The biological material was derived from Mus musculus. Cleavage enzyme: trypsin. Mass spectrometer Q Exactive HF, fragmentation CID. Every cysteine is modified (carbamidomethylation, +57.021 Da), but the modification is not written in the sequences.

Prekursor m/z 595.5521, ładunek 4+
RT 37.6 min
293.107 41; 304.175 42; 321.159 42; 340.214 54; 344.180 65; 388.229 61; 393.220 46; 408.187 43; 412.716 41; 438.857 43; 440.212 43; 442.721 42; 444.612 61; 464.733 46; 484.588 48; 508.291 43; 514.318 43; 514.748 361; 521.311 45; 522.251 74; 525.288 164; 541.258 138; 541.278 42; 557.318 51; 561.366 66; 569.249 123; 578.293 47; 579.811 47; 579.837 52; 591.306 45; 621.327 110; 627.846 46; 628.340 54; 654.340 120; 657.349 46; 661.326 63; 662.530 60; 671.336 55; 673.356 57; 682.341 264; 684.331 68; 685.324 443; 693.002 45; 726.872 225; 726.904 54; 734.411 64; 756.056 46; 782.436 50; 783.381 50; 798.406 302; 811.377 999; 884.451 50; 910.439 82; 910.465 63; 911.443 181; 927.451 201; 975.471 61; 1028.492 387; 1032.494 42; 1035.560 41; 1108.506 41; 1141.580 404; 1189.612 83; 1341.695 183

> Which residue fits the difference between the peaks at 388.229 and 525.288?
The step is 137.059; histidine (H) has residue mass 137.059 and matches it.

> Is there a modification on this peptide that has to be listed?
Modifications to report: none.

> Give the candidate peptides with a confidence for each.
TGCHLLEVQSIITELCHNVR
Match probability: 99%
Other contenders: n/a

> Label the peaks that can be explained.
344.18 → ITE internal
388.23 → y3
514.75 → y8(2+)
525.29 → y4
541.26 → a5
569.25 → b5
591.31 → parent-17(4+)
627.85 → y10(2+)
654.34 → a6
682.34 → b6
685.32 → y5
726.87 → b13(2+)
783.38 → a7
798.41 → y6
811.38 → b7
910.44 → b8
927.45 → y7
1028.49 → y8
1108.51 → b10-17
1141.58 → y9
1341.70 → y11

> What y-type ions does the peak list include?
y3, y4, y5, y6, y7, y8, y9, y10 and y11.

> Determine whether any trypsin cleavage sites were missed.
There are none.